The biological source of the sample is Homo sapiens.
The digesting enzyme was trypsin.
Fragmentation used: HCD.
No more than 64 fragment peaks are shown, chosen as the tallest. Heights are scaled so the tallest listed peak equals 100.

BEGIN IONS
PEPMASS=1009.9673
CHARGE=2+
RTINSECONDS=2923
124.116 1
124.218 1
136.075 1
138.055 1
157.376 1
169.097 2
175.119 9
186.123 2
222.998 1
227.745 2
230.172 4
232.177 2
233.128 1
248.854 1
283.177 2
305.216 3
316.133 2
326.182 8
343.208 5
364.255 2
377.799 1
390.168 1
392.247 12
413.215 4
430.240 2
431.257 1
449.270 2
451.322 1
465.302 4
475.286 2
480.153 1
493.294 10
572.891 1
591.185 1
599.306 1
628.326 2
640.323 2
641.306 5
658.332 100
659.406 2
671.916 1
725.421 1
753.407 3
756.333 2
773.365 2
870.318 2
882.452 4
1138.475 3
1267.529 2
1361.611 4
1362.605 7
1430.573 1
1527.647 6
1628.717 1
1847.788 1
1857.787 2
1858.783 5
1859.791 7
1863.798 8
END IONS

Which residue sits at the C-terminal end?
Arginine, i.e. R.

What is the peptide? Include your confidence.
(+304.21)-STPYEC(+57.02)GFDPMSPAR (0.99)

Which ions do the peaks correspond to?
658.332 (y_6), 392.247 (b_1), 493.294 (b_2), 175.119 (y_1), 326.182 (y_3-17), 641.306 (y_6-17), 343.208 (y_3), 465.302 (a_2), 1361.611 (b_9), 413.215 (y_4-17), 882.452 (b_5), 305.216 (tag ion), 753.407 (b_4), 475.286 (b_2-18), 316.133 (int(PMS)), 430.240 (y_4), 640.323 (y_6-18), 364.255 (a_1), 169.097 (int(PA)), 756.333 (y_7-17), 773.365 (y_7), 480.153 (int(C(+57.02)GFD)), 390.168 (int(PYE)), 136.075 (Y immonium)